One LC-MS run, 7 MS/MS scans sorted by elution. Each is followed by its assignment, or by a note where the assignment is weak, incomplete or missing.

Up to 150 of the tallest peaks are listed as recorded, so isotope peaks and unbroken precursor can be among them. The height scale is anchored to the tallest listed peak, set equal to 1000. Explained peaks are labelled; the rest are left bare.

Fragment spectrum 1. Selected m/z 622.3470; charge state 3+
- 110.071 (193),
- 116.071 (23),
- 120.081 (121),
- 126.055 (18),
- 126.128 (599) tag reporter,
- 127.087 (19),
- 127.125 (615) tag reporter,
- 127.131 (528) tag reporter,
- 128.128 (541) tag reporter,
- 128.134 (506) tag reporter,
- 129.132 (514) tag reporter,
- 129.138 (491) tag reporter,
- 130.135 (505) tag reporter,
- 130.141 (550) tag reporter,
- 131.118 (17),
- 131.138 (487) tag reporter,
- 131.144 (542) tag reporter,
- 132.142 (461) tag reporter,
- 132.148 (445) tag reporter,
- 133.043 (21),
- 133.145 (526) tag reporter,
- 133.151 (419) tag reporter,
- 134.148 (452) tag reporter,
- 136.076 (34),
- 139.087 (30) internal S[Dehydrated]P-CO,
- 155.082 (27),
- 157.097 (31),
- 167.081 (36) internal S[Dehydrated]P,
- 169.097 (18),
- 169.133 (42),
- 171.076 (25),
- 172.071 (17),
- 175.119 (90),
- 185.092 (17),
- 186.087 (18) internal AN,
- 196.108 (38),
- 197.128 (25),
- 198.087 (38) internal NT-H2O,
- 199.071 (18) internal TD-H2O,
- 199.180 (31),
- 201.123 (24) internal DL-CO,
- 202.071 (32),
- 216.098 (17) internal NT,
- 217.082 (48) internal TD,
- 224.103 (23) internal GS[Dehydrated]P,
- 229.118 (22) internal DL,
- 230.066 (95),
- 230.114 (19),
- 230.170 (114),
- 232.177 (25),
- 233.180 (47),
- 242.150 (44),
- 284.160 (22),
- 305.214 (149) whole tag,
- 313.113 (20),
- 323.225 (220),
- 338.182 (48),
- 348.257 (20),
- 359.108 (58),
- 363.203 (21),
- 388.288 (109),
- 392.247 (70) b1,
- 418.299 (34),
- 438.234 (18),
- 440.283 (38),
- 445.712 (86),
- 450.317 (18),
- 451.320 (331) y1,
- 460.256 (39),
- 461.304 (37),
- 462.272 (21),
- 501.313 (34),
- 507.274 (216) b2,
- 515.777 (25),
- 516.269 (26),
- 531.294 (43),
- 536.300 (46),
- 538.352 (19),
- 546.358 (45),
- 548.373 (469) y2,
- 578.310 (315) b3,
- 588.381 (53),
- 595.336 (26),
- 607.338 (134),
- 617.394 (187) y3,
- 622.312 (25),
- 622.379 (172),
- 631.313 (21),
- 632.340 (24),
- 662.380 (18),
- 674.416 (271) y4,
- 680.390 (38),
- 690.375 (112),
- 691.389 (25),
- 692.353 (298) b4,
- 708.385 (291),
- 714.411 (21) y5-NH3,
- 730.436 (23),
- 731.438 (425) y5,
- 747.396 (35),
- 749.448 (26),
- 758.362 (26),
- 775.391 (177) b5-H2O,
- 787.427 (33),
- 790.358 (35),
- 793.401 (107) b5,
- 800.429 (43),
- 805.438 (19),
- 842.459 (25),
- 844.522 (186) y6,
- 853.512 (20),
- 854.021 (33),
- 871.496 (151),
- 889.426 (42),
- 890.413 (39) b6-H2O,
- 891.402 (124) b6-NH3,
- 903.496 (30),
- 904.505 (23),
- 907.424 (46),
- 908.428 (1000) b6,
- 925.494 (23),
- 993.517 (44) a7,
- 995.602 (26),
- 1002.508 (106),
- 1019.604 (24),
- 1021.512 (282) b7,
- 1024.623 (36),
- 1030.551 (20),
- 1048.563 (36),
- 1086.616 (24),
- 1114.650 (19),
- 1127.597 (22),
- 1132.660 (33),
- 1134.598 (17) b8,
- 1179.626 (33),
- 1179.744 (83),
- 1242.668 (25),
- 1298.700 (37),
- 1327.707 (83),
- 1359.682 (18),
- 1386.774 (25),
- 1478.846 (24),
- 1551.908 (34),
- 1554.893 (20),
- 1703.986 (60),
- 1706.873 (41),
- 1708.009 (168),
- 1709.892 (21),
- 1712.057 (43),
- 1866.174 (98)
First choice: [TMTpro]-SDANTDLIGGS[Dehydrated]PK[TMTpro]
Probability: 90%
Molecular formula: C68[13C]14H135N17[15N]4O27
Intensity explained: 73%
Precursor neutral mass: 1864.019 Da

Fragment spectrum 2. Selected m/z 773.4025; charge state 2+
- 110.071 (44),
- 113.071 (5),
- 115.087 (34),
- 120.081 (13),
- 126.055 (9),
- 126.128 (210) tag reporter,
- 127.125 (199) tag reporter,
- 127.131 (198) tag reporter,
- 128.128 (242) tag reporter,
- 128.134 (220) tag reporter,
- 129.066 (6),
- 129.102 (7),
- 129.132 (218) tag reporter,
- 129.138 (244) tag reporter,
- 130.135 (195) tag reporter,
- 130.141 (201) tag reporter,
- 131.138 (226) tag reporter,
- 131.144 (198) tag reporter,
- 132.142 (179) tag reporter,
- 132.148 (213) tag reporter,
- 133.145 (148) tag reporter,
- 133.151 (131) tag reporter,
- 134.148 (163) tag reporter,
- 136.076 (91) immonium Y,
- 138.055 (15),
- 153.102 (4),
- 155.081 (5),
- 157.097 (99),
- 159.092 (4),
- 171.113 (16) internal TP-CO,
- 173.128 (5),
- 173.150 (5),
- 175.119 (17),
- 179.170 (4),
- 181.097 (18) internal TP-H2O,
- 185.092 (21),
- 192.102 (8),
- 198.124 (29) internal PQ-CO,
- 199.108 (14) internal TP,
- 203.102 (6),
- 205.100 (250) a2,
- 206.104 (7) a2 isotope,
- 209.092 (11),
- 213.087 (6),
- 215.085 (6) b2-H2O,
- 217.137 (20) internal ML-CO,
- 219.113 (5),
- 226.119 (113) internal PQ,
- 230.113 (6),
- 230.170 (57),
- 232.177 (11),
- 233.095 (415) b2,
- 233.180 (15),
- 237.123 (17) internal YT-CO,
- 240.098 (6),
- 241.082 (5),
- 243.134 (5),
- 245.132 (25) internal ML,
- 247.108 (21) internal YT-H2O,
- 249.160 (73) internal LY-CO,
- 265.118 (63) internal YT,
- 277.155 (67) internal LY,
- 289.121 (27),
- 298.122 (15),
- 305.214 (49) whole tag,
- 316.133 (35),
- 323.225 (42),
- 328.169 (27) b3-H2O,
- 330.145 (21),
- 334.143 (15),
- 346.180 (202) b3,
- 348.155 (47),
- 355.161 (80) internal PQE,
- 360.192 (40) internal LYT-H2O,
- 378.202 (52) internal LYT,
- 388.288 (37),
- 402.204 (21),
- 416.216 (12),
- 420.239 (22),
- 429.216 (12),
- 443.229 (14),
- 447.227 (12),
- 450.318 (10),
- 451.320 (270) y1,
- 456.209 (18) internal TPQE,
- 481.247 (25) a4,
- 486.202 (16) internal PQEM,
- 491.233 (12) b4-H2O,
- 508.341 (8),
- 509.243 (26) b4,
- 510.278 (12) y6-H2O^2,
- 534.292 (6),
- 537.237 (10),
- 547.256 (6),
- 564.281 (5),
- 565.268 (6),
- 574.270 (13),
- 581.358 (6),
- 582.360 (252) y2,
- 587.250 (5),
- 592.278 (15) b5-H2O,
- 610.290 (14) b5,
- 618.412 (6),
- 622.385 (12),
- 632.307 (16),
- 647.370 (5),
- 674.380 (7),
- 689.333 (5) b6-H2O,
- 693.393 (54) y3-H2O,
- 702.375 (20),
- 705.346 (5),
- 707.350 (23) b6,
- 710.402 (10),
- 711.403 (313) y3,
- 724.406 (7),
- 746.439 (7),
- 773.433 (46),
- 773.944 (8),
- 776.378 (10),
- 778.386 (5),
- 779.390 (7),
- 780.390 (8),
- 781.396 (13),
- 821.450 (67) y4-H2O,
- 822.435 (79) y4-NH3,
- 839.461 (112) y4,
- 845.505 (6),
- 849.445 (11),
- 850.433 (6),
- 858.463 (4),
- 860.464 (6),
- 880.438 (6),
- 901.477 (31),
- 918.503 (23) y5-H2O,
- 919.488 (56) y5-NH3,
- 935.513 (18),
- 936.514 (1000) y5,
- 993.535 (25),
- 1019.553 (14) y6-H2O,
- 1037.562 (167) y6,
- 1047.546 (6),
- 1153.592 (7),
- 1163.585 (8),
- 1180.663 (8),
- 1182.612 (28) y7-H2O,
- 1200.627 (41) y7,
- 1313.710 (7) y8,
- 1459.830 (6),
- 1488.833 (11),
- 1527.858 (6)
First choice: TMLYTPQEMK[TMTpro]
Probability: 99%
Molecular formula: C62[13C]7H113N13[15N]2O20S2
Intensity explained: 86%
Precursor neutral mass: 1544.790 Da

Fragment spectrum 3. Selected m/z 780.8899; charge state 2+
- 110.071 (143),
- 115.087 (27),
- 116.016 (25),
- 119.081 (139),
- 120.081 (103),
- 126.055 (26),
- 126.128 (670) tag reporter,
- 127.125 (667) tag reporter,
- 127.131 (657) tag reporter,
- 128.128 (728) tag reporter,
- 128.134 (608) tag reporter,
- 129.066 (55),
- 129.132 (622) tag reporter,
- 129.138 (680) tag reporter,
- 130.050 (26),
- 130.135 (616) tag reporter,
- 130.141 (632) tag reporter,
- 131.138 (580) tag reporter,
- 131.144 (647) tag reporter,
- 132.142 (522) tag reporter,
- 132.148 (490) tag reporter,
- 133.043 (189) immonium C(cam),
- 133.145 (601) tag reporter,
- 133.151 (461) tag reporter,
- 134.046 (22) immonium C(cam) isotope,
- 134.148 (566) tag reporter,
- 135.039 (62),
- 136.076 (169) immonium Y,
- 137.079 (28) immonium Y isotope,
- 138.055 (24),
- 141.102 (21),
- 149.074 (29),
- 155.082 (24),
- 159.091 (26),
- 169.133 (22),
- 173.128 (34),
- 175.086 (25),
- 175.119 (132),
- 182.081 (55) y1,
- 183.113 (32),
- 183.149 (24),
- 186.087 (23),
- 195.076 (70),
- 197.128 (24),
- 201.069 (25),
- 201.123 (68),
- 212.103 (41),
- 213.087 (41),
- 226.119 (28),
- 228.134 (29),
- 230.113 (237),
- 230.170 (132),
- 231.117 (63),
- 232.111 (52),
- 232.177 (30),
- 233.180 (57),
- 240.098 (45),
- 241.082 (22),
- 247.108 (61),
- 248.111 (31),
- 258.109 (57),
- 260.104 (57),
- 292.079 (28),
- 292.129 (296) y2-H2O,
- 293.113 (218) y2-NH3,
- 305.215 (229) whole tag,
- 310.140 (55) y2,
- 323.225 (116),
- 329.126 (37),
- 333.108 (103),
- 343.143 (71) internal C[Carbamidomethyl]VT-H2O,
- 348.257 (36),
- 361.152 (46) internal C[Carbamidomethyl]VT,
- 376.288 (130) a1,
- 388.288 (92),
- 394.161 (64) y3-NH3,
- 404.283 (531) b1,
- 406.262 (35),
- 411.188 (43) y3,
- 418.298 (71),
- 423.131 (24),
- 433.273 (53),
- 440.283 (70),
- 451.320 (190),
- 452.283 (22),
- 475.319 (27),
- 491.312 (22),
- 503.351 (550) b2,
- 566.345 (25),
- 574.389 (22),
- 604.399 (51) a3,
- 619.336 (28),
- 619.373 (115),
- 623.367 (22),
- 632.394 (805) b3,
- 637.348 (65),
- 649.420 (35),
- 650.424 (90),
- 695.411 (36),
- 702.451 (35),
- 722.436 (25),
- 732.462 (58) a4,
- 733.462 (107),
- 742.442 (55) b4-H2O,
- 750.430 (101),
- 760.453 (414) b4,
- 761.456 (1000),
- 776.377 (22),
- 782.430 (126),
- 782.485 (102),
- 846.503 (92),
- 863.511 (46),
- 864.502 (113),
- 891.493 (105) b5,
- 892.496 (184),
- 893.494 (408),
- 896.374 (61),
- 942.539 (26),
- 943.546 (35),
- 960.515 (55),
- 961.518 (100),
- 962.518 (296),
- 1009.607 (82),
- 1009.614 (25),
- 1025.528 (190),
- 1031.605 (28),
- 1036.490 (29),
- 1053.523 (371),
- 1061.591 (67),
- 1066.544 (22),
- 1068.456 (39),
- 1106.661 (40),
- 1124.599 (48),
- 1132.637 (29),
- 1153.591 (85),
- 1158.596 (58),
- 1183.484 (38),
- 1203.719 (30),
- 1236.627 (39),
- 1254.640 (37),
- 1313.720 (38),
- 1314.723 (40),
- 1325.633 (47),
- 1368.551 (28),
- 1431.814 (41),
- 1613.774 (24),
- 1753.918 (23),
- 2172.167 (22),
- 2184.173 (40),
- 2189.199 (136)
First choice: [TMTpro]-VVEQMC[Carbamidomethyl]VTQY
Probability: 99%
Molecular formula: C61[13C]7H110N14[15N]2O21S2
Intensity explained: 63%
Precursor neutral mass: 1559.765 Da
Termini: one end was not made by the enzyme

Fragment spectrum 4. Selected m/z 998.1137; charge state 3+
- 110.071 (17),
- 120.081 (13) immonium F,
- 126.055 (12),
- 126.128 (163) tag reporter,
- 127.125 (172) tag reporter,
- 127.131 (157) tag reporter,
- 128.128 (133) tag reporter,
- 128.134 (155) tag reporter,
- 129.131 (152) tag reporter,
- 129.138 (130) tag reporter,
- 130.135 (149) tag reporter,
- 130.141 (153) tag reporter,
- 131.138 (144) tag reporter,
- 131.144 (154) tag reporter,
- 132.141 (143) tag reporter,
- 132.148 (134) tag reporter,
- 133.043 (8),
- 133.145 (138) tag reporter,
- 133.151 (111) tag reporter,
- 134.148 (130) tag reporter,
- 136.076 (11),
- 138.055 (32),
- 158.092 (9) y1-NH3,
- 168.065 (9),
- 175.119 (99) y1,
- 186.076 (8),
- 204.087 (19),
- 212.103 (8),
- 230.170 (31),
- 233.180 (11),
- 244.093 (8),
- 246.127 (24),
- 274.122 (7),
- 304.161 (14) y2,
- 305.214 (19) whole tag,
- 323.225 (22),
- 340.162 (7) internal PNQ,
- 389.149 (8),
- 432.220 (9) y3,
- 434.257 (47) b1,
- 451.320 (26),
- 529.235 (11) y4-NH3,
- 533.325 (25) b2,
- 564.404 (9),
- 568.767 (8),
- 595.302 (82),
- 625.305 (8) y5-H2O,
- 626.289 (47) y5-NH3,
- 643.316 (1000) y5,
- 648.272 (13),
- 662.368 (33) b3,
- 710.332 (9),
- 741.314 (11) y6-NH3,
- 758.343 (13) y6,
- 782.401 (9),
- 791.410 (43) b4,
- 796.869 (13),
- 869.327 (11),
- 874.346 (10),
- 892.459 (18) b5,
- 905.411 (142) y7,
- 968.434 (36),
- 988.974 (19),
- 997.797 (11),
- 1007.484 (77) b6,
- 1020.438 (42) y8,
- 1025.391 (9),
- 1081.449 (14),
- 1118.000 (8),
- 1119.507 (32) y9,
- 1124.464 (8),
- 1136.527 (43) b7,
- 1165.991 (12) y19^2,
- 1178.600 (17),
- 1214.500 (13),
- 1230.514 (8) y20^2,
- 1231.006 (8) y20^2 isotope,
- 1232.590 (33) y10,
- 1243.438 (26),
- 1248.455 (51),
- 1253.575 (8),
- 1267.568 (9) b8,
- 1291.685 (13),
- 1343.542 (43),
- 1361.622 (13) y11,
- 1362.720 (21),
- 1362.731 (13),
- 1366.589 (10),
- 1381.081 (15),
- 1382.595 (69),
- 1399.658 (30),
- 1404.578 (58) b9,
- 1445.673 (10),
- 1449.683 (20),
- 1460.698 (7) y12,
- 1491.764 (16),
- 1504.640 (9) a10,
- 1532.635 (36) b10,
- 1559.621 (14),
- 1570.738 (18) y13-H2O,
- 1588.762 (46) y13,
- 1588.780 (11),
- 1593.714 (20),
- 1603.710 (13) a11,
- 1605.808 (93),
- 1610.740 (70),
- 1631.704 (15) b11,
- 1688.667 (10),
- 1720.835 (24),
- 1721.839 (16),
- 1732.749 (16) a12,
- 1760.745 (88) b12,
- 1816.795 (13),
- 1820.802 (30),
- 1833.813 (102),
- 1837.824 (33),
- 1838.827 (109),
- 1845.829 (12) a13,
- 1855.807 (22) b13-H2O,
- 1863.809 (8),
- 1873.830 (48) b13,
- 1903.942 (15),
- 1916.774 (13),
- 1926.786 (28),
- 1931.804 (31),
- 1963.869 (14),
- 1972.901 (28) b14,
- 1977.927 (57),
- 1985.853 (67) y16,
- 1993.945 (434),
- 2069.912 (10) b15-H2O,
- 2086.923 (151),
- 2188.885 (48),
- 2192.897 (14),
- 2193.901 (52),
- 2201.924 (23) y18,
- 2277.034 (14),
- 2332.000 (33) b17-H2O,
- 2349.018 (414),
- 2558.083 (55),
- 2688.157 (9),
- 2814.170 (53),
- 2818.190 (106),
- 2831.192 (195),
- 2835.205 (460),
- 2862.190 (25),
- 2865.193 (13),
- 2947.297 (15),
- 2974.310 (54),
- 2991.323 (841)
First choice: [TMTpro]-EVEETDEMDQVELVDFDPNQER and a sodium ion in place of a proton (+21.982 Da), position not fixed by the fragments
Probability: 90%
Precursor neutral mass: 2991.319 Da

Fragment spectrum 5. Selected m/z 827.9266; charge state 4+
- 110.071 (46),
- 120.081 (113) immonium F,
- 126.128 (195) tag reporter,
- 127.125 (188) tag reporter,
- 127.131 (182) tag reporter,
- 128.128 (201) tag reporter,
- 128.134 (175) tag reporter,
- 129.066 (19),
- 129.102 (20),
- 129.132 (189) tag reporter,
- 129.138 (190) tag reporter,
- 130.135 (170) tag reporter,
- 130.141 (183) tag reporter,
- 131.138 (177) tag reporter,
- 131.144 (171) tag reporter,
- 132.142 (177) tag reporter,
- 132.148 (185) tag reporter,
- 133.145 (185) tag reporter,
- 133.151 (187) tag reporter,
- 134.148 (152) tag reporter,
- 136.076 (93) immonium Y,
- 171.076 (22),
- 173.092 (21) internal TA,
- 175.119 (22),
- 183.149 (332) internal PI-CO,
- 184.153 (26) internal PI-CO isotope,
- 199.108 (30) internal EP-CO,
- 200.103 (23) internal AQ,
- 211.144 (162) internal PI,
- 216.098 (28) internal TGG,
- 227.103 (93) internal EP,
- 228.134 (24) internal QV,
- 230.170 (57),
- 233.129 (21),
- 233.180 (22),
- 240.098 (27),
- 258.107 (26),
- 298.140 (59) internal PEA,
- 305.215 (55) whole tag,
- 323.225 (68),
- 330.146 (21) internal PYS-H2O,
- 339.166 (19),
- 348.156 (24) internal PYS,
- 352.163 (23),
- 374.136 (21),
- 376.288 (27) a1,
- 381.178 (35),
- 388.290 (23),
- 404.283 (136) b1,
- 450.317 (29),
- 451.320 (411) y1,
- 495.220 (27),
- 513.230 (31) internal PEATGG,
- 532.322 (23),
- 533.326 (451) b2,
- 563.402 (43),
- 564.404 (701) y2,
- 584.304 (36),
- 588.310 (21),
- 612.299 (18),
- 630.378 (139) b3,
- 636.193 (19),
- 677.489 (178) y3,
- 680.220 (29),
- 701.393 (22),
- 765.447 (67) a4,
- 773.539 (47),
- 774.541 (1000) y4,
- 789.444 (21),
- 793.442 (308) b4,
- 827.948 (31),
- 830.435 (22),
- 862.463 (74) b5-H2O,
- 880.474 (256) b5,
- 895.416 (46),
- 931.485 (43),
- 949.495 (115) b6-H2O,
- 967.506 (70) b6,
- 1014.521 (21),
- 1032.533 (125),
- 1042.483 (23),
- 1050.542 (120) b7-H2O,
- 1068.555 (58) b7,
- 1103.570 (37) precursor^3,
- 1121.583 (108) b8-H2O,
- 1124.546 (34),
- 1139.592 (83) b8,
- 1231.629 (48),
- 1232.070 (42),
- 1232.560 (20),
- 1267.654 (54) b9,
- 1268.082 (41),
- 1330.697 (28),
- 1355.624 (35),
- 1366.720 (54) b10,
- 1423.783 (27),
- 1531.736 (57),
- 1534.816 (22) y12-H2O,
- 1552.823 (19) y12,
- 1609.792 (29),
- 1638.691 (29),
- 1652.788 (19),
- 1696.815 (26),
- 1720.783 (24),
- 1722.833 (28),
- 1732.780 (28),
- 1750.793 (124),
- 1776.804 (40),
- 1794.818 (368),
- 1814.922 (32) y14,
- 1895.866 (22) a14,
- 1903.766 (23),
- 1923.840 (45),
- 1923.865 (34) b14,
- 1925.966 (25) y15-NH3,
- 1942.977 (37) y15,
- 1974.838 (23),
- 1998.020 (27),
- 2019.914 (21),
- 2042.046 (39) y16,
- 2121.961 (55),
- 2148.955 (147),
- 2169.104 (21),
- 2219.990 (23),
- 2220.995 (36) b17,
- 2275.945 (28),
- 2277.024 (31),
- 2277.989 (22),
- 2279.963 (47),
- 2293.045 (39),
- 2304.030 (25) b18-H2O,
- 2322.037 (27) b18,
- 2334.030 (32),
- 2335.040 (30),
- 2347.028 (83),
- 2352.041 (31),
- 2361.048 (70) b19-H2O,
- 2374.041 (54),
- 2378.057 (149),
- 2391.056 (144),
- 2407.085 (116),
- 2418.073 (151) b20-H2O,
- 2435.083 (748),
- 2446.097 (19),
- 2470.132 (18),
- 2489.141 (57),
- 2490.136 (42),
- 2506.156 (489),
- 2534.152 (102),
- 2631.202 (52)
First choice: [TMTpro]-VEPYSSTAQVQFDEPEATGGVPILK[TMTpro] with a calcium ion in place of two protons (+37.947 Da) (unlocalised)
Probability: 90%
Precursor neutral mass: 3307.677 Da

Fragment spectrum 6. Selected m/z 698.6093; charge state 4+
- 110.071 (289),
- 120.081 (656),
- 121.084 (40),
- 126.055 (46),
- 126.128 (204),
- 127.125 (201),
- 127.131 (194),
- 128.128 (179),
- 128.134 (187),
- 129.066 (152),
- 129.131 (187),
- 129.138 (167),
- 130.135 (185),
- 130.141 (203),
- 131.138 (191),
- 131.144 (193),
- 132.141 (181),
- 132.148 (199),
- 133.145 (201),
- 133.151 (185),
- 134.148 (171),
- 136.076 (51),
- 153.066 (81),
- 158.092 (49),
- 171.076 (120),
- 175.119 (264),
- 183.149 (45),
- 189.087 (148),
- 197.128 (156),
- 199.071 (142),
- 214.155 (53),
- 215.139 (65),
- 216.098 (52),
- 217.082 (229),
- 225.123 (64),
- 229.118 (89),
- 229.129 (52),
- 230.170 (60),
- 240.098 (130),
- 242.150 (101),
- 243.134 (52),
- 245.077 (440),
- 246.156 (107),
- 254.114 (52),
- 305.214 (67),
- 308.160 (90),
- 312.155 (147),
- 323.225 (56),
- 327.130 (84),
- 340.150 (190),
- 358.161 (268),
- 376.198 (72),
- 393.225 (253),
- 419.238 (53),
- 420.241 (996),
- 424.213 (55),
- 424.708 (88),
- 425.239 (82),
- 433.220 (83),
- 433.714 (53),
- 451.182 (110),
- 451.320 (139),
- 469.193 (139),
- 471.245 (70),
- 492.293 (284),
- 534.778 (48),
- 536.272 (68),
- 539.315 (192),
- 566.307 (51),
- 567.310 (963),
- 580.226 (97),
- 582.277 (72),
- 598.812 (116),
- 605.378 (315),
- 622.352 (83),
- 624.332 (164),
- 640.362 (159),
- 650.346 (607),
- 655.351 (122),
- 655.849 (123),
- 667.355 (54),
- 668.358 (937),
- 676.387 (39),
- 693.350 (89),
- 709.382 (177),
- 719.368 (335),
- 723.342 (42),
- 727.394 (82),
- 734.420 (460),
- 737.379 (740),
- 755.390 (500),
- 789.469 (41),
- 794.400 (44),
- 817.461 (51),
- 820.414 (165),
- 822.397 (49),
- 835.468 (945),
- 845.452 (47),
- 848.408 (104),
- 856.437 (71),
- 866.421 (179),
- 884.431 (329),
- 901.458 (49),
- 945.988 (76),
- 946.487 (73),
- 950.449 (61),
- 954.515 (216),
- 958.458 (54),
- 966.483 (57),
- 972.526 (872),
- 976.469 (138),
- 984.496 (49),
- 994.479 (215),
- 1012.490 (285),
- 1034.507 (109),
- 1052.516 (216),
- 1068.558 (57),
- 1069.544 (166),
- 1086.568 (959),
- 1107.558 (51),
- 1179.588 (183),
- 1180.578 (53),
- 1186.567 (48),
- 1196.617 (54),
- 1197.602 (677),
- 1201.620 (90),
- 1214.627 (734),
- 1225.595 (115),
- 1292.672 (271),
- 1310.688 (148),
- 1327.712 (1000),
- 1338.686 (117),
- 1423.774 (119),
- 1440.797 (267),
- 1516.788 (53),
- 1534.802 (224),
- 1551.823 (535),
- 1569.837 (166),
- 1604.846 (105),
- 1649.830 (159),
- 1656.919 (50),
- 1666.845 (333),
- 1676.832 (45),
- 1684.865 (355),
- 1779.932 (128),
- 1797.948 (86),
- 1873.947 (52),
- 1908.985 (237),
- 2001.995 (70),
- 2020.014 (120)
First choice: unassigned
Precursor neutral mass: 2790.408 Da

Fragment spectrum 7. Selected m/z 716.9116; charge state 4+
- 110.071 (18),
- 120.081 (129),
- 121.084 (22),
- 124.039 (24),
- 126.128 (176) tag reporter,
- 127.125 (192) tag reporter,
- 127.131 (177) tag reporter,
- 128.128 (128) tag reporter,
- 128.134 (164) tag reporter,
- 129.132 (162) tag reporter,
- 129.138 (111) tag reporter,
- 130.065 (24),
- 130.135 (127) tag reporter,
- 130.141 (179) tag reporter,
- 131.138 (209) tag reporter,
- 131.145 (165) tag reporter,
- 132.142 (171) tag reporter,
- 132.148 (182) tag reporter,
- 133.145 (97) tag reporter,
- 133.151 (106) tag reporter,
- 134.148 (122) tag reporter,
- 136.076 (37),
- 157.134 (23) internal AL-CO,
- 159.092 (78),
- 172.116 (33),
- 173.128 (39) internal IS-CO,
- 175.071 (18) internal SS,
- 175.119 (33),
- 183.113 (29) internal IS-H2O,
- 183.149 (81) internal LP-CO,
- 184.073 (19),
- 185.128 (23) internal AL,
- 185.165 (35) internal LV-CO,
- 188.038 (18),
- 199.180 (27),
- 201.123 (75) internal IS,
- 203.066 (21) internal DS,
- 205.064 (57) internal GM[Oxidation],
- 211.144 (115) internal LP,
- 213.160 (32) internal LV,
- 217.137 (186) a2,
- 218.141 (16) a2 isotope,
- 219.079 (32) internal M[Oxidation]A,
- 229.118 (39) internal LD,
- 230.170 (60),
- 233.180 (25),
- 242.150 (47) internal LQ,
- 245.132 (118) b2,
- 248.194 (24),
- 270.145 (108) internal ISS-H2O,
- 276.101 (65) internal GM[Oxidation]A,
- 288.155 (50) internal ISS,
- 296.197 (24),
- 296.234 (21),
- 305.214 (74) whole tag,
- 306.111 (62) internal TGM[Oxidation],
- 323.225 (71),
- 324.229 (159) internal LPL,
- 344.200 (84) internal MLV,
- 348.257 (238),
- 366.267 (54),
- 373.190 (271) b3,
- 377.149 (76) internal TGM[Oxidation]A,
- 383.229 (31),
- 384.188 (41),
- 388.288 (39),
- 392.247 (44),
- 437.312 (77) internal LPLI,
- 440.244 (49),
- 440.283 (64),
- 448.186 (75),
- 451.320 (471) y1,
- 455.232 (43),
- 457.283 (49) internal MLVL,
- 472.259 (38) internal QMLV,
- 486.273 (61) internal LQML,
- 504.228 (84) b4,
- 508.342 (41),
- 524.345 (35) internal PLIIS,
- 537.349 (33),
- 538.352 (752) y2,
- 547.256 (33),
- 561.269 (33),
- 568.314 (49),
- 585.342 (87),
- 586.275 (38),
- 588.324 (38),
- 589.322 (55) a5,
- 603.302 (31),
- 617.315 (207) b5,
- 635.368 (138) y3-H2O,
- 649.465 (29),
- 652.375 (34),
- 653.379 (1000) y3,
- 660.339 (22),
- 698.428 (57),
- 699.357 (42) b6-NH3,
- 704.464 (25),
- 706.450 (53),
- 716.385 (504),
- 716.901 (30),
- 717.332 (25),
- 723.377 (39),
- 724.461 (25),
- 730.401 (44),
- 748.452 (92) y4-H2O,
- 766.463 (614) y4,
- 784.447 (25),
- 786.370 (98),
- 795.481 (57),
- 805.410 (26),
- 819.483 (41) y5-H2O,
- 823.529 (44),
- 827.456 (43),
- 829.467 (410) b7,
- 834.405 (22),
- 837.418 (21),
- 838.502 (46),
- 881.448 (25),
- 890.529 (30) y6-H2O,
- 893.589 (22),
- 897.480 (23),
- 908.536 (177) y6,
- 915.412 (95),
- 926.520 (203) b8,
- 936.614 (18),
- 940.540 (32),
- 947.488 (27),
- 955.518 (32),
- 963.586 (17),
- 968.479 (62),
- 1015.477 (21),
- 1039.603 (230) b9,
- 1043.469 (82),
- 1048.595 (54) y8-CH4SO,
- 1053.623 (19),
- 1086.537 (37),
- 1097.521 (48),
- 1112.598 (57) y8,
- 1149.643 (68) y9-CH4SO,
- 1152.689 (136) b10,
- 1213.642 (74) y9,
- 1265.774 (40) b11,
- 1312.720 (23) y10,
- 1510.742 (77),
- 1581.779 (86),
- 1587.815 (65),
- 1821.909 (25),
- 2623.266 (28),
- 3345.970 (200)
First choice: MLQMLVLPLIISSLVTGM[Oxidation]AALDSK[TMTpro]
Probability: 99%
Molecular formula: C122[13C]7H227N27[15N]2O36S3
Intensity explained: 70%
Precursor neutral mass: 2863.617 Da

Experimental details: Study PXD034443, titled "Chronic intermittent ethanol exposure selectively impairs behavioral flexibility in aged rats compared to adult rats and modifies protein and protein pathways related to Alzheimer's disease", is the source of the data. Origin (species): Rattus norvegicus. Sample conditions: material: hippocampus; time: young adult (8 weeks old at start); tmt mix: ethanol gavage and water gavage rats; fraction: 21. Enzyme: trypsin. Acquired on Q Exactive HF.